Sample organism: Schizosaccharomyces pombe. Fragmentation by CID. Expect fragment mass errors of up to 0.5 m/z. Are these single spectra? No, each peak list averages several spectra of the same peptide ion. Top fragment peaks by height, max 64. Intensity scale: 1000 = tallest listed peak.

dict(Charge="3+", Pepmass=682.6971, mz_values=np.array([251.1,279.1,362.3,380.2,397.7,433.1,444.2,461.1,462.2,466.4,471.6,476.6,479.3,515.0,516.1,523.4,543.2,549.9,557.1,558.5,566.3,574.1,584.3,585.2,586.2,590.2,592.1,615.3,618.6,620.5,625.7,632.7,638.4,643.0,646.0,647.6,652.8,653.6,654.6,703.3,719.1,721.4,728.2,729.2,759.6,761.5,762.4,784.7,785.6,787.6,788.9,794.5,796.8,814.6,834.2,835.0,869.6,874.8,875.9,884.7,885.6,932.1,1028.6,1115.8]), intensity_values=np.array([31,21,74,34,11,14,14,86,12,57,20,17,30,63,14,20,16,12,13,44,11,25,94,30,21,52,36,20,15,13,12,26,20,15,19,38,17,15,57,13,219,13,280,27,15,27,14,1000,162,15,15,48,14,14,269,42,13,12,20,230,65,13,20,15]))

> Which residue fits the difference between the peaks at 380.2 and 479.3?
The gap comes to 99.1. The residue that fits is valine (V), residue mass 99.1.

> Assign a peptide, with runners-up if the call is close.
#1 DYTVIEPLSPHHNVIVGR (firm, 99%)

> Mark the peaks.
{"y7": 794.5, "y9": 1028.6, "y9(2+)": 515.0, "y13(2+)": 728.2, "y14(2+)": 784.7, "y15(2+)": 834.2, "y16(2+)": 884.7, "y16(3+)": 590.2, "b2": 279.1, "b3": 380.2, "b4": 479.3, "y12-H2O(2+)": 654.6, "y13-H2O(2+)": 719.1, "y16-H2O(3+)": 584.3, "b3-H2O": 362.3, "b4-H2O": 461.1, "a2": 251.1, "b4-H2O M+1": 462.2}

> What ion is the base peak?
m/z 784.7 is labelled y14(2+), which refers to the last 14 residues (IEPLSPHHNVIVGR), charge 2+.

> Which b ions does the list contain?
b2, b3 and b4.

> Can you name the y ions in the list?
y7, y9, y13, y14, y15 and y16.

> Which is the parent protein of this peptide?
Structural maintenance of chromosomes protein 3 (psm3, O42649), residues 16 to 33.